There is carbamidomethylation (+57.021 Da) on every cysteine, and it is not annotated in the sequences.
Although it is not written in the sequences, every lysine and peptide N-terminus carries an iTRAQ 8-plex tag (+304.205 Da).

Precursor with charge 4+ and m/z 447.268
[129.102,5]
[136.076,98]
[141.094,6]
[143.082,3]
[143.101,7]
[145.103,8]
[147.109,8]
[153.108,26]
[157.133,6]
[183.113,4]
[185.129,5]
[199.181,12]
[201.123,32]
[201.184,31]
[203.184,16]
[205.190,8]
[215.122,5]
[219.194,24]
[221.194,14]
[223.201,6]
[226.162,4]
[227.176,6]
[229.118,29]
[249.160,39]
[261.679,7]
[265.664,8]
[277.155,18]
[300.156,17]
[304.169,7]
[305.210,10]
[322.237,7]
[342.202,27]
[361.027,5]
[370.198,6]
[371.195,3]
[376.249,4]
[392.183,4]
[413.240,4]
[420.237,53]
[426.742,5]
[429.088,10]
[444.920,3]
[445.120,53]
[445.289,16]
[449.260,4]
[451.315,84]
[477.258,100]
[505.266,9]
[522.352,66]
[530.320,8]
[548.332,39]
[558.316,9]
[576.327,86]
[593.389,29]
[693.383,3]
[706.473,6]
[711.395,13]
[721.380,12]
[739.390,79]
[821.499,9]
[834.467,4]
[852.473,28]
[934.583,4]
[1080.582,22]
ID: DGVYILDLAAK
Confidence: 0.99
Mods: only the fixed ones; Chemical formula: C68[13C]14H136N18[15N]2O23; Calculated mass: 1785.0498 Da; Bonds covered: 10 of 10; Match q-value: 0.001; Protein match: ATP-citrate synthase (Acly, P16638)
Labelled peaks:
  136.08 immonium Y
  143.08 internal AA
  157.13 internal LA-CO
  185.13 internal LA
  199.18 internal IL-CO
  201.12 internal LD-CO
  226.16 y1++
  227.18 internal IL
  229.12 internal LD
  249.16 internal YI-CO
  261.68 y2++
  277.16 internal YI
  300.16 internal DLA
  305.21 whole tag
  342.20 internal ILD
  371.20 internal DLAA
  413.24 internal LDLA
  420.24 b1+
  449.26 a2+
  451.32 y1+
  477.26 b2+
  505.27 internal YILD
  522.35 y2+
  548.33 a3+
  558.32 b3-H2O+
  576.33 b3+
  593.39 y3+
  706.47 y4+
  711.40 a4+
  721.38 b4-H2O+
  739.39 b4+
  821.50 y5+
  834.47 b5-H2O+
  852.47 b5+
  934.58 y6+
  1080.58 b7+

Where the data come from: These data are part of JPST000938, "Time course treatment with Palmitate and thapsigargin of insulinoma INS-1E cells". The sample comes from Rattus rattus. Rat INS-1E insulinoma cells were treated with palmitate or thapsigargin over a time course (0, 4, 16, 24 h) in biological duplicate, each set labelled with iTRAQ 8-plex. The study maps the beta-cell proteome response to lipotoxicity and ER stress. Conditions of this sample: material: INS-1E insulinoma cells; strain: INS-1E. Proteolytic enzyme: trypsin. Acquisition details: instrument LTQ Orbitrap Velos, fragmentation HCD.